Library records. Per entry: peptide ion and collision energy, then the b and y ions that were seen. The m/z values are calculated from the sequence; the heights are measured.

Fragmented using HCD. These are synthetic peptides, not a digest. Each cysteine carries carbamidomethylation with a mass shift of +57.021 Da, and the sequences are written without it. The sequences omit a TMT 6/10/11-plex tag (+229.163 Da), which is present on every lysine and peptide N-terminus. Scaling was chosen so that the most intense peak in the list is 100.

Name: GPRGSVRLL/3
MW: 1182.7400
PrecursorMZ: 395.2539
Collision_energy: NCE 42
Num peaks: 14
132.102 14 y1
245.186 5 y2
270.676 14 b3^2
287.192 100 b1
299.187 8 b4^2
342.703 27 b5^2
392.237 15 b6^2
400.759 39 y7^2
449.285 8 y8^2
500.355 6 y4
587.388 5 y5
597.367 1 b4
644.409 15 y6
684.399 1 b5

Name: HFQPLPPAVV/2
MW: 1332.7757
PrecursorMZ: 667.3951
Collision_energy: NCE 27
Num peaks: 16
217.155 5 y2
367.229 3 b1
385.245 5 y4
426.750 25 b5^2
475.276 20 b6^2
482.297 100 y5
514.298 3 b2
523.803 3 b7^2
559.321 25 b8^2
608.856 13 b9^2
642.356 16 b3
692.434 2 y7
739.409 2 b4
852.493 89 b5
949.546 1 b6
1117.636 3 b8

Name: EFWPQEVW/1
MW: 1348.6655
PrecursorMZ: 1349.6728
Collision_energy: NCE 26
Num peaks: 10
359.213 6 b1
506.281 22 b2
658.320 20 y5
692.361 100 b3
789.413 3 b4
844.399 9 y6
917.472 12 b5
991.467 2 y7
1046.514 48 b6
1145.583 69 b7

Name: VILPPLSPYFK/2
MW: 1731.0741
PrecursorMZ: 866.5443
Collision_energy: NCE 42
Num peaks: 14
329.239 100 b1
376.276 22 y1
442.323 92 b2
523.344 19 y2
555.407 37 b3
589.345 4 y8^2
652.460 3 b4
686.407 6 y3
783.460 40 y4
870.492 17 y5
983.576 3 y6
1080.629 11 y7
1177.682 18 y8
1290.766 1 y9

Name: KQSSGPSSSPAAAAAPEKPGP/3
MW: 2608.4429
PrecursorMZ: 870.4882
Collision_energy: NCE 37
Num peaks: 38
116.071 4 y1
173.092 8 y2
270.145 24 y3
294.218 2 b1^2
358.247 2 b2^2
401.763 4 b3^2
427.253 9 y6^2
445.279 8 b4^2
462.771 2 y7^2
473.790 15 b5^2
522.316 4 b6^2
565.832 29 b7^2
587.428 11 b1
609.348 44 b8^2
627.403 38 y4
652.864 100 b9^2
653.372 41 y12^2
701.391 7 b10^2
715.487 8 b2
736.909 89 b11^2
756.445 11 y5
772.428 86 b12^2
802.519 5 b3
807.946 61 b13^2
843.465 33 b14^2
853.498 94 y6
878.983 10 b15^2
889.551 7 b4
924.535 24 y7
946.572 12 b5
995.572 18 y8
1066.609 11 y9
1130.657 5 b7
1137.646 8 y10
1170.660 2 b18^2
1217.689 10 b8
1304.721 17 b9
1305.736 16 y12